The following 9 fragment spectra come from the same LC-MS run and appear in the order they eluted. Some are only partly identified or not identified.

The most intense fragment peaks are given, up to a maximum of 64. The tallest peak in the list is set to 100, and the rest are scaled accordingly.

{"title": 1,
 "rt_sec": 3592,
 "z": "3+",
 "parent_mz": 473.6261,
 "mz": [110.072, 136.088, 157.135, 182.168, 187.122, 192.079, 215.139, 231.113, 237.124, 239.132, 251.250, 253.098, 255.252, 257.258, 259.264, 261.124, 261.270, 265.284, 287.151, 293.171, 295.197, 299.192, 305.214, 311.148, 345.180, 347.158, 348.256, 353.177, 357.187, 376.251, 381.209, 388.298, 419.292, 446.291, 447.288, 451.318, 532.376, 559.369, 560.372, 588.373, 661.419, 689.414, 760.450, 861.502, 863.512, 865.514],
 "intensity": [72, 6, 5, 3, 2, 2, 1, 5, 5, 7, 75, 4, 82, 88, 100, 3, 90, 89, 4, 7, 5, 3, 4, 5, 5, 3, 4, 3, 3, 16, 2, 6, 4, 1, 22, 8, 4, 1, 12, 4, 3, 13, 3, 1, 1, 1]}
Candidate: (+304.21)-AALEAAHK(+304.21), confident
Peak identities: 110.072 [Imm-H], 305.214 [tag ion], 348.256 [a_1], 376.251 [b_1], 419.292 [a_2], 447.288 [b_2], 451.318 [y_1], 532.376 [a_3], 560.372 [b_3], 588.373 [y_2], 661.419 [a_4], 689.414 [b_4], 760.450 [b_5]

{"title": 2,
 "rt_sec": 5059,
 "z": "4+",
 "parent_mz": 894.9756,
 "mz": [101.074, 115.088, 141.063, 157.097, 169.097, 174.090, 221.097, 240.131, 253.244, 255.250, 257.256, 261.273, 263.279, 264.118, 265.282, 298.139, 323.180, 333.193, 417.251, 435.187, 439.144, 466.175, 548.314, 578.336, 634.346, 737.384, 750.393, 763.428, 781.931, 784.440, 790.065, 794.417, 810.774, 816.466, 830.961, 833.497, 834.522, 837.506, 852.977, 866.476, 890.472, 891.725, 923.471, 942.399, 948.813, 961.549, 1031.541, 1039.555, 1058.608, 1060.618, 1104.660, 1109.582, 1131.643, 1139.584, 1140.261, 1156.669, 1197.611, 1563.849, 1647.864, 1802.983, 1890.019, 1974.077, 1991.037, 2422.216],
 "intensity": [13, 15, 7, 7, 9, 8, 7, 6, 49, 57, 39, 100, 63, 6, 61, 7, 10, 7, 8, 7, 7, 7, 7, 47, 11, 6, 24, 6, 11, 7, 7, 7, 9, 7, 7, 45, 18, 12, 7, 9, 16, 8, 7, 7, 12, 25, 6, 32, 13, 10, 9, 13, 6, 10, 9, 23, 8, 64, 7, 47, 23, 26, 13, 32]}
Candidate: (+304.21)-NQSPAEAEK(+304.21)PAASTSPSC(+57.02)PPQPPHLLTR, fairly confident
Peak identities: 298.139 [int PAE], 417.251 [y_7^2+], 578.336 [y_10^2+], 634.346 [b_3], 750.393 [y_13^2+], 816.466 [y_7-17], 830.961 [b_10^2+], 833.497 [y_7], 866.476 [b_11^2+], 890.472 [parent-18^4+], 923.471 [y_17^2+], 961.549 [y_8], 1039.555 [b_15^2+], 1058.608 [y_9], 1563.849 [b_9], 1802.983 [b_12], 1890.019 [b_13], 1991.037 [b_14], 2422.216 [b_18]

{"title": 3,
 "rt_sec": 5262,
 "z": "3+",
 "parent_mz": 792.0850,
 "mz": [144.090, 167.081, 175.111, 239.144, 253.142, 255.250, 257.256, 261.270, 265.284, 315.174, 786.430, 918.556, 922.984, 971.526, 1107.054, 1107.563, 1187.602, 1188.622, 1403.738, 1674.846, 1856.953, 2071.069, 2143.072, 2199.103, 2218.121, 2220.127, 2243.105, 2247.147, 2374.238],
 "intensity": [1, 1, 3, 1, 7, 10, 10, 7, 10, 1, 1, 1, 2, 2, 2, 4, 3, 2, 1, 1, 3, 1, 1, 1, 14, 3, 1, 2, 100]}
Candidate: (+304.21)-VNPFRPGDSEPSSVAVGAQR, fairly confident
Peak identities: 786.430 [parent-17^3+], 918.556 [b_5], 922.984 [b_15^2+], 971.526 [y_10], 1187.602 [y_12], 1403.738 [b_10], 1674.846 [b_13], 1856.953 [y_18]

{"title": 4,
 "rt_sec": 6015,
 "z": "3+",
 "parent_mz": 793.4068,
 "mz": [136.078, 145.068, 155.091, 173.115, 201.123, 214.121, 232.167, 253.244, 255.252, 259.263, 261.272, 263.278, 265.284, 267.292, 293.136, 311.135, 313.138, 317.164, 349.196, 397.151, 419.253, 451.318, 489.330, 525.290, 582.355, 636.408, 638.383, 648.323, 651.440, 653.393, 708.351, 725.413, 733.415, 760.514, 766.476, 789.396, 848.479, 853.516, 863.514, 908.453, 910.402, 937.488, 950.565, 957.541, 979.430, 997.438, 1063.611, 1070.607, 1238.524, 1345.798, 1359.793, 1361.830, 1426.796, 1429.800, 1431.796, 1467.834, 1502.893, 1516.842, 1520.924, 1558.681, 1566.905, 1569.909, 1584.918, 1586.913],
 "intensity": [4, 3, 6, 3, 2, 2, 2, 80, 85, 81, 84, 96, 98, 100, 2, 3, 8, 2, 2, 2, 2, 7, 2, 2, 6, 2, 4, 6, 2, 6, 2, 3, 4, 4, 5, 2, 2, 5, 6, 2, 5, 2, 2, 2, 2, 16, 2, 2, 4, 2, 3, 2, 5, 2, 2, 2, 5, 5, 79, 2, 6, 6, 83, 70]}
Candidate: (+304.21)-GSSGDSDSPGSSSLSLAMK(+304.21), fairly confident
Peak identities: 451.318 [y_1], 582.355 [y_2], 653.393 [y_3], 708.351 [b_5], 766.476 [y_4], 853.516 [y_5], 910.402 [b_7], 979.430 [b_8-18], 997.438 [b_8], 1238.524 [b_11]

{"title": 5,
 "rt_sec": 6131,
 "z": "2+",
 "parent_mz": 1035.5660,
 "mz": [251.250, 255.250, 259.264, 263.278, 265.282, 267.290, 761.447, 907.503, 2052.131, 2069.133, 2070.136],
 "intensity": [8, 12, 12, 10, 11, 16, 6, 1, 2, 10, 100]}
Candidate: (+304.21)-QASGIPGFTPTEEK(+304.21), tentative
Peak identities: 761.447 [b_5], 907.503 [y_5], 2070.136 [parent]

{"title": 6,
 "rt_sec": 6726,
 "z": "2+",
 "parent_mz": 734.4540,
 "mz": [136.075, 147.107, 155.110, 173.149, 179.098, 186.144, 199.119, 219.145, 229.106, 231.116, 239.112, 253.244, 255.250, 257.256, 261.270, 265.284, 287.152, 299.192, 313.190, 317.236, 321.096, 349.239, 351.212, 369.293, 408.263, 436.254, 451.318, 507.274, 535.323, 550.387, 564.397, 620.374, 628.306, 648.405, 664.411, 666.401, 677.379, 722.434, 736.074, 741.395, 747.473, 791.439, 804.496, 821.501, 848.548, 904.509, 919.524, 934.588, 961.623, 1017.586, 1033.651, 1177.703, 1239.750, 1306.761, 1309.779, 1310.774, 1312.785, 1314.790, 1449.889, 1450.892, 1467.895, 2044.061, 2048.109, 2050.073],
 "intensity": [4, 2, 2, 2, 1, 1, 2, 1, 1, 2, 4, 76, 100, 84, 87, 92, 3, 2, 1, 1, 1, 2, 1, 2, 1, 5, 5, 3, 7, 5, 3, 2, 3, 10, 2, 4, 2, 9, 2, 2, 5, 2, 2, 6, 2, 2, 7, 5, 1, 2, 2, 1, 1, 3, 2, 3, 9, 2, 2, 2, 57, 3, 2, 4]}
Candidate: (+304.21)-SDLGNLLK(+304.21), fairly confident
Peak identities: 451.318 [y_1], 507.274 [b_2], 564.397 [y_2], 677.379 [b_4], 848.548 [y_5], 904.509 [b_6], 961.623 [y_6], 1017.586 [b_7], 1467.895 [parent]
Apparently also in the isolation window: (+304.21)-MVLVGDVK(+304.21) (2+), giving 535.323 [b_2], 550.387 [y_2], 648.405 [b_3], 722.434 [y_4], 747.473 [b_4], 804.496 [b_5], 821.501 [y_5], 919.524 [b_6], 934.588 [y_6], 1033.651 [y_7]

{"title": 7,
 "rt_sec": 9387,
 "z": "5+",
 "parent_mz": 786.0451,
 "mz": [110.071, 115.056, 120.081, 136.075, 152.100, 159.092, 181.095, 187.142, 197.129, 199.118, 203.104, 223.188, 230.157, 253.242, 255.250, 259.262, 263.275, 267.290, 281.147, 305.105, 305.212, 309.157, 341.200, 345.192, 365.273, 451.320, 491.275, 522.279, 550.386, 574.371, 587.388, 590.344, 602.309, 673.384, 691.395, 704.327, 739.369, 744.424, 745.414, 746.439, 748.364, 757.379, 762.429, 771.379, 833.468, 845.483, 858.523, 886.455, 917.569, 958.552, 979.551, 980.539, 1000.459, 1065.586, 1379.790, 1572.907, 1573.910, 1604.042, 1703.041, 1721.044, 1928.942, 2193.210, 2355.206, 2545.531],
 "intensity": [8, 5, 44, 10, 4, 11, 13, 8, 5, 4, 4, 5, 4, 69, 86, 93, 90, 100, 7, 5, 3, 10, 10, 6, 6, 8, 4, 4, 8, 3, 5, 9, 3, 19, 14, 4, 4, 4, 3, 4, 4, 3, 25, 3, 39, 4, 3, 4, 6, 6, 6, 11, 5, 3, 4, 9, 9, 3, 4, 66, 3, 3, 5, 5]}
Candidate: (+304.21)-ADVTAAFPTLGTDQASELIPGK(+304.21)EELNVVK(+304.21), fairly confident
Peak identities: 120.081 [Imm-F], 305.212 [tag ion], 451.320 [y_1], 491.275 [b_2], 550.386 [y_2], 590.344 [b_3], 673.384 [b_4-18], 691.395 [b_4], 744.424 [b_5-18], 762.429 [b_5], 833.468 [b_6], 917.569 [y_11^2+], 958.552 [int PGK(+304.21)EEL], 980.539 [b_7], 1703.041 [y_10-18], 1721.044 [y_10]

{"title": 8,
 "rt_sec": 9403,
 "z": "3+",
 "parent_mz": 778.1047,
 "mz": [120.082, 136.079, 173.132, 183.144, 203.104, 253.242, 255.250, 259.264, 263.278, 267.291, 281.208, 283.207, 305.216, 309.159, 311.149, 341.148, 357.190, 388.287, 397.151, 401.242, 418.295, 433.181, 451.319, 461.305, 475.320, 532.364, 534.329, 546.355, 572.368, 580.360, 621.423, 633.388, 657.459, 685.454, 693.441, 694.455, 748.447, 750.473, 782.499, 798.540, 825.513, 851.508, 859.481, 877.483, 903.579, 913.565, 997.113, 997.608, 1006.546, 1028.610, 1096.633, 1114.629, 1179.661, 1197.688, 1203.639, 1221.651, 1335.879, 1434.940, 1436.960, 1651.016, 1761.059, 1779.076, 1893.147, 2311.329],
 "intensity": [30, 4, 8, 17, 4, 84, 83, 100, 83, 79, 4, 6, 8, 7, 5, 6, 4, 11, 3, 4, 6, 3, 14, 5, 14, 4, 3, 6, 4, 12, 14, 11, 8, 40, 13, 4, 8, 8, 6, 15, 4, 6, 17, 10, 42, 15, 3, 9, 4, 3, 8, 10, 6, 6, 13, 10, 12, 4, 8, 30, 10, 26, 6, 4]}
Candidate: (+304.21)-LQSPEFQSLFTEGLK(+304.21), fairly confident
Peak identities: 120.082 [Imm-F], 305.216 [tag ion], 418.295 [b_1], 451.319 [y_1], 546.355 [b_2], 621.423 [y_3], 633.388 [b_3], 750.473 [y_4], 851.508 [y_5], 859.481 [b_5], 1006.546 [b_6], 1203.639 [b_8-18], 1221.651 [b_8]
Apparently also in the isolation window: (+304.21)-IGPILDNSTLQSEVK(+304.21)PILEK(+304.21) (4+), giving 475.320 [b_2], 572.368 [b_3], 580.360 [y_2], 685.454 [b_4], 693.441 [y_3], 798.540 [b_5], 903.579 [y_5], 913.565 [b_6], 1335.879 [y_6], 1434.940 [y_7], 1651.016 [y_9], 1779.076 [y_10]

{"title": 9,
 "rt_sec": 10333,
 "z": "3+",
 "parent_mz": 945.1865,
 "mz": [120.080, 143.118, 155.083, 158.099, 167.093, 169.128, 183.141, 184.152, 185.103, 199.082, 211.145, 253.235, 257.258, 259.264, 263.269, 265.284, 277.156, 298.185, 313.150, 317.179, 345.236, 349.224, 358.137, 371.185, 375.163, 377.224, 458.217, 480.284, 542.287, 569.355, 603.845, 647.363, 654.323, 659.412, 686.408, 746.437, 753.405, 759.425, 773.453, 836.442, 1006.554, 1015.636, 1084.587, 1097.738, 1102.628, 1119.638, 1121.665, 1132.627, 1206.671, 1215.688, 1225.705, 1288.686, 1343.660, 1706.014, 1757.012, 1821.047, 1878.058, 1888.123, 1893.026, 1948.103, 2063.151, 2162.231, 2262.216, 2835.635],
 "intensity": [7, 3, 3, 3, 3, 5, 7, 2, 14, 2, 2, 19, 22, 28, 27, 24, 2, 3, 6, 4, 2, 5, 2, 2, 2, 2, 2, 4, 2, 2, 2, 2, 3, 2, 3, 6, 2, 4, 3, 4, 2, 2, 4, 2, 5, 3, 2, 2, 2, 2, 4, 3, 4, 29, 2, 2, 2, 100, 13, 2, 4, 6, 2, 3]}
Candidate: (+42.01)-AALC(+57.02)LTVNAGDPPLDALLAVEHVK(+304.21), tentative
Peak identities: 654.323 [b_6-18], 753.405 [b_7-18], 1706.014 [y_13], 1821.047 [y_14], 1878.058 [y_15], 2063.151 [y_17], 2162.231 [y_18]

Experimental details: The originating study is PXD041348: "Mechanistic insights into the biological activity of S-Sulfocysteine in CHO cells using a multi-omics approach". The sample is from Cricetulus griseus. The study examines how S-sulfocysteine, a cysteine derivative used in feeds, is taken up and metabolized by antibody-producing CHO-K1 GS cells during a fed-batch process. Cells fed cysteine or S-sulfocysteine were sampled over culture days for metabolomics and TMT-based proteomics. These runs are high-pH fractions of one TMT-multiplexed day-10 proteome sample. Sample details: run type: fraction series; strain: CHO-K1 GS; material: cells; extract: tryptic peptides, high pH reversed-phase fraction; fraction: fraction 3. Digestion protease: trypsin. Instrument for these spectra: timsTOF Pro.